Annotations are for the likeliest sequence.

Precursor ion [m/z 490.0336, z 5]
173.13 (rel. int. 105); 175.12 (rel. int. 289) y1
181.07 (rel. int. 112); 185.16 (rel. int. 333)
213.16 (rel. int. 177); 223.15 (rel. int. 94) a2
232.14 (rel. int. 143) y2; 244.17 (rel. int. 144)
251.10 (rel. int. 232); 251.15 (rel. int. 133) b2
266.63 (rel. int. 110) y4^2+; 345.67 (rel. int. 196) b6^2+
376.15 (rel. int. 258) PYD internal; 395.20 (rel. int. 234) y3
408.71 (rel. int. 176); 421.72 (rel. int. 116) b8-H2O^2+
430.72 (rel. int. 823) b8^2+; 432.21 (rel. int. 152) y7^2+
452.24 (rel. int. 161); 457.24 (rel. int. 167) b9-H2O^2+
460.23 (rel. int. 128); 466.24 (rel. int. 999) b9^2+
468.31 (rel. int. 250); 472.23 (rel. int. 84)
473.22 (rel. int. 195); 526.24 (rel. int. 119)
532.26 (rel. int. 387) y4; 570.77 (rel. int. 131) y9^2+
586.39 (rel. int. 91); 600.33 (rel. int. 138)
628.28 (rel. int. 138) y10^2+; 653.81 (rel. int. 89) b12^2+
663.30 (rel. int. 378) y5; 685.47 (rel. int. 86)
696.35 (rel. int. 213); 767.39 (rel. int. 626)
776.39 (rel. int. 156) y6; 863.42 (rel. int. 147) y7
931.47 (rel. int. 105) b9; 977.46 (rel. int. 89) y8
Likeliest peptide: HLNSHTLGAPYDYNSLMHYGR [very strong]
Chemical formula: C108H156N32O32S
Monoisotopic mass: 2445.1284 Da
Protein match: Metalloendopeptidase (NEMVEDRAFT_v1g7293, A7T4M8)
Protein positions: 67-87
Protein's organism: Nematostella vectensis
Order not fixed by the main ion series: H1-L2, N3-T6, L7-G8, P10-Y11

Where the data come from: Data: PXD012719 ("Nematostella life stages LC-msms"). Sample: Nematostella vectensis. The protein sample was treated with trypsin for digestion. Spectra were recorded on Q Exactive using HCD fragmentation.